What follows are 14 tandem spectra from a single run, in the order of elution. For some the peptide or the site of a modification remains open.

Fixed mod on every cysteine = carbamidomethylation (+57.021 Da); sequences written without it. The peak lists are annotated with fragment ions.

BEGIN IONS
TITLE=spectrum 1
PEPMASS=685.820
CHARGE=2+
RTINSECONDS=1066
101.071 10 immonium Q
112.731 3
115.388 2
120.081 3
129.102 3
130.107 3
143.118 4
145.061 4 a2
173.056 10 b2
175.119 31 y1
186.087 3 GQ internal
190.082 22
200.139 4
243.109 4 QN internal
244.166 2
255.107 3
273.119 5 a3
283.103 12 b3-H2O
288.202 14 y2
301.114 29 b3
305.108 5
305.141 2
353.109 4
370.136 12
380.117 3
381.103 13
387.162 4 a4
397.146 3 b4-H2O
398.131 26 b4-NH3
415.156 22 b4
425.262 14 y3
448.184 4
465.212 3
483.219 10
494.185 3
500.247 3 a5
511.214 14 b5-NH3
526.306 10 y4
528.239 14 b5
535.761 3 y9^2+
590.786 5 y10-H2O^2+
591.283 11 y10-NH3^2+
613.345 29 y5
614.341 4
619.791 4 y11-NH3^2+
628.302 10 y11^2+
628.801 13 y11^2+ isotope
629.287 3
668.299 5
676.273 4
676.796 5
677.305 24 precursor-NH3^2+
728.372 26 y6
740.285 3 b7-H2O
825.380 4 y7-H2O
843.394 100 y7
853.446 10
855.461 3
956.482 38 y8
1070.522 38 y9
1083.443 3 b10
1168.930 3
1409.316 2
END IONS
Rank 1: N(+0.98)GQNIDDSTHIR (confidence 99%)
Formula: C54H87N19O23
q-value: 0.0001

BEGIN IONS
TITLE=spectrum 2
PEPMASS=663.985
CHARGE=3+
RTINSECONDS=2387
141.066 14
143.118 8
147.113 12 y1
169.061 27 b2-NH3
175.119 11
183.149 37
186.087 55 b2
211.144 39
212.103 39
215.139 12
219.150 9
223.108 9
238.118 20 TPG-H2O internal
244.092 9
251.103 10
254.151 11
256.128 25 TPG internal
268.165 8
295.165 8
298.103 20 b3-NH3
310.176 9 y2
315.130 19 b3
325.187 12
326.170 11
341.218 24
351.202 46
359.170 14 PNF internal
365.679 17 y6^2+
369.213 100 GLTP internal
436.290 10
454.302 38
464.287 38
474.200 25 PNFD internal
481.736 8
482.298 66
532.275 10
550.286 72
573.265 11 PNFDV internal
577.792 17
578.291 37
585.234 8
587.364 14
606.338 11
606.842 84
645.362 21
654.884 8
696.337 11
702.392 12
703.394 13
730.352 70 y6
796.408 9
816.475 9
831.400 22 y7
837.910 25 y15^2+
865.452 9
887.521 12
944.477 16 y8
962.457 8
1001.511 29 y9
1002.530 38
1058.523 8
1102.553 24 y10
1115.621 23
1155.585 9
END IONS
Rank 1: ANEPNFDVTGLTPGHEYK selected as M+1 (confidence 99%)
Formula: C88H129N23O30
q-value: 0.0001

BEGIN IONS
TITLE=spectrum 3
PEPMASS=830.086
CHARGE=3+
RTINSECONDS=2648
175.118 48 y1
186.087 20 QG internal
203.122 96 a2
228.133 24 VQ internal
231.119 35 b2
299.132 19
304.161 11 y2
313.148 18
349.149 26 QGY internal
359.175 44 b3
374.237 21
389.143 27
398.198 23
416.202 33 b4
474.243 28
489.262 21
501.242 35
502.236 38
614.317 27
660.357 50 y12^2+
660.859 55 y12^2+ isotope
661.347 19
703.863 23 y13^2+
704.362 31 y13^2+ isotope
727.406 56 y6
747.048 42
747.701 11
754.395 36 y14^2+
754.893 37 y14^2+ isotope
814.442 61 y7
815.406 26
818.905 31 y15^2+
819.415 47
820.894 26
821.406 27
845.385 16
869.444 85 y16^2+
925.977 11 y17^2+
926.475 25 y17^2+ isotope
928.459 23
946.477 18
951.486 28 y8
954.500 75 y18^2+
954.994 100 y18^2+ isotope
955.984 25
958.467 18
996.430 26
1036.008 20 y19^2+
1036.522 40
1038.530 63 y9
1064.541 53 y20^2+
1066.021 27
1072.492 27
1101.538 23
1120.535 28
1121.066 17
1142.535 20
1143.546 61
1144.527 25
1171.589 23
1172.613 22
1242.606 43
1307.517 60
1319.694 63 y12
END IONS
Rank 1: MVQGYGLTETSPAISHSPINVER selected as M+2 (confidence 99%)
Formula: C107H172N30O36S
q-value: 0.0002

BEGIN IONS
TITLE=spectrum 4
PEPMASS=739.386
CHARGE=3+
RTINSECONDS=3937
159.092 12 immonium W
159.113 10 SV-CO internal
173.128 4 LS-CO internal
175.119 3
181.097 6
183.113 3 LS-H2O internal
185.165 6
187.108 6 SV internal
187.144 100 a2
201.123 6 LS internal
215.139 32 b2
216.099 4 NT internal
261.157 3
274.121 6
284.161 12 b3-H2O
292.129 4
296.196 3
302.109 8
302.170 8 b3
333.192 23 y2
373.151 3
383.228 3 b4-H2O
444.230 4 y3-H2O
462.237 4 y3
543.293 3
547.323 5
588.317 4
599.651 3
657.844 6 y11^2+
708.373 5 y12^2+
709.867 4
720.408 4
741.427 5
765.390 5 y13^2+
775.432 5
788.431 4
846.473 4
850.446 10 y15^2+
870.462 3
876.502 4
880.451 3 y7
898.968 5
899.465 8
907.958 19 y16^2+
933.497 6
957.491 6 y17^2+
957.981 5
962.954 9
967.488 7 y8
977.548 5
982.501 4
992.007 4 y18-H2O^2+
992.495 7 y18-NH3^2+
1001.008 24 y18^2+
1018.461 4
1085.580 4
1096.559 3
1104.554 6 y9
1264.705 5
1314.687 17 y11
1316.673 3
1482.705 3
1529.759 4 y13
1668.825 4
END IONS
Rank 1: TLSVDGLNTPLHSSFALEWK selected as M+1 (confidence 99%)
Formula: C101H155N25O31
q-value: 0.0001

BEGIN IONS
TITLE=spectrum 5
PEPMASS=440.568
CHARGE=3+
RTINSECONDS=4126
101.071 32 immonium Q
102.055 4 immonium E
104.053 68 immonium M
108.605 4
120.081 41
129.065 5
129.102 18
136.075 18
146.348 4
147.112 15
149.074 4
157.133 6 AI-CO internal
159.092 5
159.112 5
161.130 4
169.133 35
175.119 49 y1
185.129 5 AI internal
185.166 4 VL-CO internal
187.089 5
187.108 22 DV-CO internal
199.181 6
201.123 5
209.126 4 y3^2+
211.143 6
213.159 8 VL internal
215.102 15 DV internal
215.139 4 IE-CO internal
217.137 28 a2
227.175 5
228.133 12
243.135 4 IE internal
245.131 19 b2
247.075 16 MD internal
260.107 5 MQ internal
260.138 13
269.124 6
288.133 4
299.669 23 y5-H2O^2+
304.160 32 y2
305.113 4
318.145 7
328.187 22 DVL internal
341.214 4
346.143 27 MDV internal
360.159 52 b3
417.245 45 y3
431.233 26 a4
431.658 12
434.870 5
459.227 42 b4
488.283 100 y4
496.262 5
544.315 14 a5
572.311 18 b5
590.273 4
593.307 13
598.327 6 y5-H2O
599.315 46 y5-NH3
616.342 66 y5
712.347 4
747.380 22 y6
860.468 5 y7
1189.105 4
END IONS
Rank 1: LMDVLMQAIER selected as M+1 (confidence 99%)
Formula: C56H99N15O17S2
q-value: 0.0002

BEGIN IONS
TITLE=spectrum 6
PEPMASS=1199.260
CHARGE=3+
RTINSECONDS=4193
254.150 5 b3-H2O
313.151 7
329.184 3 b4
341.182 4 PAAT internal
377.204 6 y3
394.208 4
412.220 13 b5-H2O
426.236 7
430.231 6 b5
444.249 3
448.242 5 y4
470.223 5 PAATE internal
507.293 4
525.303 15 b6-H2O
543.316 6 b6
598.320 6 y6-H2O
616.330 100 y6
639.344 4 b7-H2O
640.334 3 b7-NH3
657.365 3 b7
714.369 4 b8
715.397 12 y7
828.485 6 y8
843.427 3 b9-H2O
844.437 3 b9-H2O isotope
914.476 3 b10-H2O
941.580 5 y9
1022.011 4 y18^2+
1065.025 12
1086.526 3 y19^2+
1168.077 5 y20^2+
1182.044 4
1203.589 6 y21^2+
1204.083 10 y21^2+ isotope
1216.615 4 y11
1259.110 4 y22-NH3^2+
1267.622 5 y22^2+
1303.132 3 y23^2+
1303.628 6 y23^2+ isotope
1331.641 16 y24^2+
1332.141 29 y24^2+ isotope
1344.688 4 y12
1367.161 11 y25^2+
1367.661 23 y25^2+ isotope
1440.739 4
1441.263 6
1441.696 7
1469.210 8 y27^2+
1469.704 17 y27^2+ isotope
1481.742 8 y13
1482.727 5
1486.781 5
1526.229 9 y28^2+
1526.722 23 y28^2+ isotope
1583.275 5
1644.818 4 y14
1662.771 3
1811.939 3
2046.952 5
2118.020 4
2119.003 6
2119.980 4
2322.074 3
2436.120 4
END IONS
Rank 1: VTAGTINGFAGAQAYEGDLLYHQCDILVPAATEK selected as M+2 (confidence 95%)
Formula: C159H245N41O52S
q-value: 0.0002

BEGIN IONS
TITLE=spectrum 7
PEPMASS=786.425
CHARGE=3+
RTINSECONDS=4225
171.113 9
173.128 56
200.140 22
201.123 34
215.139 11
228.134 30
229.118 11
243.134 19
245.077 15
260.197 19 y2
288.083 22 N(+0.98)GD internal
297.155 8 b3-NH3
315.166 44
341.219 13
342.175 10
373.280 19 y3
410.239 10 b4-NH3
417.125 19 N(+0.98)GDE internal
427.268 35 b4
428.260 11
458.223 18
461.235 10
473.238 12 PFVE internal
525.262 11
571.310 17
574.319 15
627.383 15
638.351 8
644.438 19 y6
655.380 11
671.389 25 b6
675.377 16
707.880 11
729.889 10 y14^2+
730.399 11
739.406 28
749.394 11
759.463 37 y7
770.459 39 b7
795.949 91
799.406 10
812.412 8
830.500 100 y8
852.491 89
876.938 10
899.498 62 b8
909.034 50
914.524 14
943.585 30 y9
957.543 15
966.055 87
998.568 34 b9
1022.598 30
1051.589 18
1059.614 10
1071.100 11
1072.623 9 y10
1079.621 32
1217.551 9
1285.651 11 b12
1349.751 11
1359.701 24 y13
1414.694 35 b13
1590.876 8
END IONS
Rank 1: KGQLPFVEVN(+0.98)GDEIADSAIIIK (confidence 95%)
Formula: C106H173N25O35
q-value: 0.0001

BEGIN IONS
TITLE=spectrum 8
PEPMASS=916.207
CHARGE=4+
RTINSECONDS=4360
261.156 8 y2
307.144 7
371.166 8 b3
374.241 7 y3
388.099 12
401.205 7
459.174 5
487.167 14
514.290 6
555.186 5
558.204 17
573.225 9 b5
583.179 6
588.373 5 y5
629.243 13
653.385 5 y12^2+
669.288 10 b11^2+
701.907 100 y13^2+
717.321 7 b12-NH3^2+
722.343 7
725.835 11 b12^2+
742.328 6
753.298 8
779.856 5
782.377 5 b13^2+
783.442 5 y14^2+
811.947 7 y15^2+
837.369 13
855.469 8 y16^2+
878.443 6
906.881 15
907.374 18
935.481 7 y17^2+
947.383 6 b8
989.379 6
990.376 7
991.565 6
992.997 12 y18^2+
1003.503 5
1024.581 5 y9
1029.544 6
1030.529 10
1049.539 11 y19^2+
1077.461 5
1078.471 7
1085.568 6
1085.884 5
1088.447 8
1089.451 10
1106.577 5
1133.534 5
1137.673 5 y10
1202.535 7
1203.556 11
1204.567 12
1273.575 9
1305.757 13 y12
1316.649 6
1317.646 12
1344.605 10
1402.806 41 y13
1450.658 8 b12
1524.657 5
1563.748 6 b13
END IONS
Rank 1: NQQSDPNYKFDLIIDCSGYPPAIEHAVTILNK selected as M+1 (confidence 99%)
Formula: C163H250N42O52S
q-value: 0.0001

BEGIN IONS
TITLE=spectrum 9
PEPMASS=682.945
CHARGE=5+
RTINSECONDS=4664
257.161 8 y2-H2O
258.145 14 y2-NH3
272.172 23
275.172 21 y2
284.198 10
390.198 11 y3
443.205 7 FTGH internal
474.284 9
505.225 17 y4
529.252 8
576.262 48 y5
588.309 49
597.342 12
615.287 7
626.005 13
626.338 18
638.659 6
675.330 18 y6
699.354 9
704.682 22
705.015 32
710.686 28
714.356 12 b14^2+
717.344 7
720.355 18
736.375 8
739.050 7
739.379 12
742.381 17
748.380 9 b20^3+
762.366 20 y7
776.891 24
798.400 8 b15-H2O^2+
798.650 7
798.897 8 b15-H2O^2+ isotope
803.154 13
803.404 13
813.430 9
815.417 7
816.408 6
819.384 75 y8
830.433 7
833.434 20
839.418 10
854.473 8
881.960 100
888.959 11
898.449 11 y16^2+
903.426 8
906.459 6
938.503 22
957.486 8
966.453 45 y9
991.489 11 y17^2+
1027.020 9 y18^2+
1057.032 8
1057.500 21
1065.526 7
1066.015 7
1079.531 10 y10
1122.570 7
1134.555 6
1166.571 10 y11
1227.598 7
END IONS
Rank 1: TVFTGHTAVVEDVAWHLLHESLFGSVADDQK selected as M+2 (confidence 90%)
Formula: C154H230N40O48
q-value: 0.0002

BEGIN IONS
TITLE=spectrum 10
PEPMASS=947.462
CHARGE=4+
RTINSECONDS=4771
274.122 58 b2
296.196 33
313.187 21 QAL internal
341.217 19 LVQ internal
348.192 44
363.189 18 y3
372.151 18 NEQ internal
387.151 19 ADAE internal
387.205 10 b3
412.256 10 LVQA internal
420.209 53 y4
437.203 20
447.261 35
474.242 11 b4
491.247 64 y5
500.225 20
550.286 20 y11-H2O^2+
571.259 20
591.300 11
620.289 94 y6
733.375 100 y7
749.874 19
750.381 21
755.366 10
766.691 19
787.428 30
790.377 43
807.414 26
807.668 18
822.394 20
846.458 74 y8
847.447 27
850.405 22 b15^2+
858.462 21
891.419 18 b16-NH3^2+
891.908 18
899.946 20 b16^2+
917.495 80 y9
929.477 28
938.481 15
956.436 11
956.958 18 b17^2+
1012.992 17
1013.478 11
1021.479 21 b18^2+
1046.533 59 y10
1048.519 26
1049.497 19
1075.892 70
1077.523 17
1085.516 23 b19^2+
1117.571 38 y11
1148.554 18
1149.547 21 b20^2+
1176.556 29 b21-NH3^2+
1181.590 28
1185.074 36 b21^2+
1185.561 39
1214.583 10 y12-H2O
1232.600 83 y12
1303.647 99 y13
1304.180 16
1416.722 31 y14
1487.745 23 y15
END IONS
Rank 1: LCISLVQANRDEN(+0.98)QGVNEQQALADAEALIEAGESK selected as M+2 (confidence 35%); or LCISLVQAN(+0.98)RDENQGVNEQQALADAEALIEAGESK selected as M+2 (confidence 35%); or LCISLVQ(+0.98)ANRDENQGVNEQQALADAEALIEAGESK selected as M+2 (confidence 10%); or LCISLVQANRDENQ(+0.98)GVNEQQALADAEALIEAGESK selected as M+2 (confidence 5%)

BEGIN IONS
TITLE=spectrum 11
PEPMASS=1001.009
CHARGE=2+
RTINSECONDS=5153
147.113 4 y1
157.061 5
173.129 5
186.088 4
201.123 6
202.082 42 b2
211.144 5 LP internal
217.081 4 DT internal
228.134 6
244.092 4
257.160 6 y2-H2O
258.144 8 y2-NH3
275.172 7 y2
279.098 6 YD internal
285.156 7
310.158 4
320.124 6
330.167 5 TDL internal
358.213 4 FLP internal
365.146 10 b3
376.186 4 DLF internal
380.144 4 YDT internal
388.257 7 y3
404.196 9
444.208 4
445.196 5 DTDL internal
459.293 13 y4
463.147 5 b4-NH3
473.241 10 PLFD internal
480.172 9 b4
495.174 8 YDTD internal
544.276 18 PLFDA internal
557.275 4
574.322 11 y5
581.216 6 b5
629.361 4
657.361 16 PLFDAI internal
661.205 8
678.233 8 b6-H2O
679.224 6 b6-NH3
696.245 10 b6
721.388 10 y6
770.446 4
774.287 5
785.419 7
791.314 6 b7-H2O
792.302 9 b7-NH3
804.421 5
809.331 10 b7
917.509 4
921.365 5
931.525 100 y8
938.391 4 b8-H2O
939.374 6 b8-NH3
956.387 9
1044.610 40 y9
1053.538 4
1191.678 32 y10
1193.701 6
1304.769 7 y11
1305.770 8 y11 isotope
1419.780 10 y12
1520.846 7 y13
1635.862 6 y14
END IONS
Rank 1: SNYDTDLFLPLFDAIQK selected as M+1 (confidence 99%)
Formula: C93H138N20O29
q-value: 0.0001

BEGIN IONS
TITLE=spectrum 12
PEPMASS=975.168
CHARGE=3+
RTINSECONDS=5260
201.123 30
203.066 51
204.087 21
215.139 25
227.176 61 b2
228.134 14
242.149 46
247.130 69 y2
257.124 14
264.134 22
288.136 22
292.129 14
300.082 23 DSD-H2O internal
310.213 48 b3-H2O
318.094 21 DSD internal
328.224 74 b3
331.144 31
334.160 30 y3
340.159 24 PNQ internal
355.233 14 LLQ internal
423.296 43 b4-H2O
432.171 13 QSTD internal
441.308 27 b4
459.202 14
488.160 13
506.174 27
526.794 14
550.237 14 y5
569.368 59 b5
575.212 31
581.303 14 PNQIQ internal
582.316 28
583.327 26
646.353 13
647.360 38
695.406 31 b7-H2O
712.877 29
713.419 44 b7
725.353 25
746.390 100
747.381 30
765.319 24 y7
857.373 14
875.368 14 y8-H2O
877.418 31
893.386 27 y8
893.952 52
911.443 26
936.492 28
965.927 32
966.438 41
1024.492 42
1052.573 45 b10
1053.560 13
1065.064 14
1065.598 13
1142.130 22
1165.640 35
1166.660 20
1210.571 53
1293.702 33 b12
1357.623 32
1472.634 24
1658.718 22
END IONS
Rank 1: IITIQGSPNQIQM(+15.99)AQYLLQQSTDSDL selected as M+2 (confidence 90%)
Formula: C125H205N33O45S
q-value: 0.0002

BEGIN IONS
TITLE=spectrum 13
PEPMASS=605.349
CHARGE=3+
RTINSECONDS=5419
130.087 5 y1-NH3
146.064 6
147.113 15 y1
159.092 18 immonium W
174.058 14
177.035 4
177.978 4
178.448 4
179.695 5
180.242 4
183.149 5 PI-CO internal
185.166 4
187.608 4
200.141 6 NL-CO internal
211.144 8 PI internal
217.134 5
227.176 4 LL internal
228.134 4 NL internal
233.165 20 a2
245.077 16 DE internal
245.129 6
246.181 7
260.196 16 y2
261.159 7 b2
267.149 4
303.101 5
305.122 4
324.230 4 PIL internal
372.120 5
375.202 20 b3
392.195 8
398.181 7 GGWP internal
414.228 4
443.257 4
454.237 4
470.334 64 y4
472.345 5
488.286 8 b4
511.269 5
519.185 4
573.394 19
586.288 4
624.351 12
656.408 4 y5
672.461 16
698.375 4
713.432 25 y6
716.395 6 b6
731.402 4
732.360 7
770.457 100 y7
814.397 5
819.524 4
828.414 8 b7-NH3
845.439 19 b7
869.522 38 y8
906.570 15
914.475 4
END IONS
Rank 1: IFNLLDEVVGGWPILK selected as M+1 (confidence 99%)
Formula: C88H137N19O22
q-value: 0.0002

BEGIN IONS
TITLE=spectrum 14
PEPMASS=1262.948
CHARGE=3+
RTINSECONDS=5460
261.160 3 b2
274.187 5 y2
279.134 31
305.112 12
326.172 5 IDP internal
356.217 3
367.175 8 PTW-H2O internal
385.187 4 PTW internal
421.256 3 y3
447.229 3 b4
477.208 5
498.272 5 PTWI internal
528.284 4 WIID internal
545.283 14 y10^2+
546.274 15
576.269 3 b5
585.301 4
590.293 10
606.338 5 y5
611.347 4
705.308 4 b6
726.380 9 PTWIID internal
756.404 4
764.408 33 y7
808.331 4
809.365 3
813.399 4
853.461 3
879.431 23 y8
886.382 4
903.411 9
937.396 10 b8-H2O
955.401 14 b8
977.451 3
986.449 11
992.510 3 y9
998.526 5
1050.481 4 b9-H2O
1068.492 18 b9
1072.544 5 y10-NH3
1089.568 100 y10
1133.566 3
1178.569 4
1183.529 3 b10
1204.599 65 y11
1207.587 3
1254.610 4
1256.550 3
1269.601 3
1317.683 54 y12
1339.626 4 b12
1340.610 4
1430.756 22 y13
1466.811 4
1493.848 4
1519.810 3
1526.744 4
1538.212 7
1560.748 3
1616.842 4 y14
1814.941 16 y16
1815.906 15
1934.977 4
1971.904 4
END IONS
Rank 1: FIGEEESYIN(+0.98)GVSELTNSPTWIIDPIDGTANFVR selected as M+2 (confidence 90%)
Formula: C170H254N40O58

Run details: The specimen is from Psylliodes chrysocephalus. Experimental condition: material: whole body, adult females (pool of 4). Cleavage enzyme: trypsin. Spectra were acquired by HCD fragmentation; the instrument was Q Exactive.